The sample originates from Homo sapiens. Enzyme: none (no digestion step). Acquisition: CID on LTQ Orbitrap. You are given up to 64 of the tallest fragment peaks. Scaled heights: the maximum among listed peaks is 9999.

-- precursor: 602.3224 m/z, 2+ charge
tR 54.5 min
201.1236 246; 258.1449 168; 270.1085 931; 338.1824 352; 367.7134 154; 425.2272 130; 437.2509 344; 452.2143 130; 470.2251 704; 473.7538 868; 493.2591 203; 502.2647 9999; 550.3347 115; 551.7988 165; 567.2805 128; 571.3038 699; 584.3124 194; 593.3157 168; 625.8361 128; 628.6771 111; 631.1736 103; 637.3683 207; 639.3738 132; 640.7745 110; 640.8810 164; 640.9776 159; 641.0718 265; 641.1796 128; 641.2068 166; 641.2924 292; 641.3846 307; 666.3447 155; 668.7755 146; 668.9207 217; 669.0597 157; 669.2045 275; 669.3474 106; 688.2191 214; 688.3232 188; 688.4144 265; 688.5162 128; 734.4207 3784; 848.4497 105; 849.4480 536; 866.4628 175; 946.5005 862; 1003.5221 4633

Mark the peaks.
201.1236: b2; 258.1449: b3; 270.1085: internal GPD; 338.1824: y2; 367.7134: y6^2; 425.2272: y7^2; 437.2509: y3; 452.2143: b5-H2O; 470.2251: b5; 473.7538: y8^2; 493.2591: y9-H2O^2; 502.2647: y9^2; 550.3347: y4; 551.7988: y10^2; 567.2805: b6; 593.3157: prec-H2O^2; 637.3683: y5; 734.4207: y6; 848.4497: b9-H2O; 849.4480: y7; 866.4628: b9; 946.5005: y8; 1003.5221: y9

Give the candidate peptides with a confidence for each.
TVGPDPSLVYR
ID confidence: 0.99

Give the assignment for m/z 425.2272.
That peak, m/z 425.2272, is y7^2: the last 7 residues (DPSLVYR), charge 2+.

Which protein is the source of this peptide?
Inositol oxygenase (MIOX, Q9UGB7), residues 4 to 14.

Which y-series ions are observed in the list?
y2, y3, y4, y5, y6, y7, y8, y9 and y10.